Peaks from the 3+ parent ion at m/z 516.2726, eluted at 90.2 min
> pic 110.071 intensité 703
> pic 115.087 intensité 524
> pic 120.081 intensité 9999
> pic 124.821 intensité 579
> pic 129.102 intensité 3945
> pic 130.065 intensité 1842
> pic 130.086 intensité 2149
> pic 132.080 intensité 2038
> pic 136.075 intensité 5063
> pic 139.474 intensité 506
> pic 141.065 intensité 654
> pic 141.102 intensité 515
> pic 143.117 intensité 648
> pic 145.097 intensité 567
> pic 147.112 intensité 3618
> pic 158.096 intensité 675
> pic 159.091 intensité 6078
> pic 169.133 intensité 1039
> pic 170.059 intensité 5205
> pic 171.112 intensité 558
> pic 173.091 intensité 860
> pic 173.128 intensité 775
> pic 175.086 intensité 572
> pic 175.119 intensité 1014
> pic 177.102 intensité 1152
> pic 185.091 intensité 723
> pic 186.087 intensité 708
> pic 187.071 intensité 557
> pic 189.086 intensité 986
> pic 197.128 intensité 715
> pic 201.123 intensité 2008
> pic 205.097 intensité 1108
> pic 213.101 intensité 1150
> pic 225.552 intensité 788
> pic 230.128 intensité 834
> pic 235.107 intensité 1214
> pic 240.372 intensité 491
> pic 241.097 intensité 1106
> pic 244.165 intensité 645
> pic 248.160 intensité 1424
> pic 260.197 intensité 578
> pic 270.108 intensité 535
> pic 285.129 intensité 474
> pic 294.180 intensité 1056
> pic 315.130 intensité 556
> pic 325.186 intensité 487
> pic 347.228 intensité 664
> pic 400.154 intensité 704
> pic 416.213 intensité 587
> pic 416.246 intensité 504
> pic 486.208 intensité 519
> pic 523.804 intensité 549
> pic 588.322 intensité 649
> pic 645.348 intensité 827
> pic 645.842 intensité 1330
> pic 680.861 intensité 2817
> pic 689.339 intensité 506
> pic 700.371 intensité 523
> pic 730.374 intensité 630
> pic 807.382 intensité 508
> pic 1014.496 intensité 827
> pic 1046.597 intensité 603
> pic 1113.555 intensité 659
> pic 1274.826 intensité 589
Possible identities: {"WANEAFRVPEVTK": 0.99}
Explained intensity: 42%; Bond coverage: 7 of 12; Precursor neutral mass: 1545.796 Da
Annotated peaks: 147.112: y1, 248.160: y2, 347.228: y3, 1046.597: y9, 523.804: y9++, 588.322: y10++, 645.348: y11++, 680.861: y12++, 129.102: y1-H2O, 130.086: y1-NH3, 230.128: a2, 315.130: int. ANE, 120.081: immonium F, 159.091: immonium W

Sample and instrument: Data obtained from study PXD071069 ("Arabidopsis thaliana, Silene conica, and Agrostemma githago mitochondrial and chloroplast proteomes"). The study asks how loss of mitochondrial tRNA and ribosomal protein genes has reshaped the mitochondrial translation machinery, by comparing proteomes of purified mitochondria, purified chloroplasts and total leaf tissue across flowering plants with different mitochondrial gene content. Two biological replicates were taken per species and sample type. This subset holds the Arabidopsis thaliana purified chloroplast replicates. The sample: organism: Arabidopsis thaliana; strain: Col-0; material: purified chloroplasts from rosette leaves; time: about 9 weeks after sowing; medium: potting mix, short day (10 h light); extract: PreOmics iST lysis, S-trap tryptic digest. The protease used was trypsin. Recorded with HCD fragmentation (instrument: Q Exactive HF).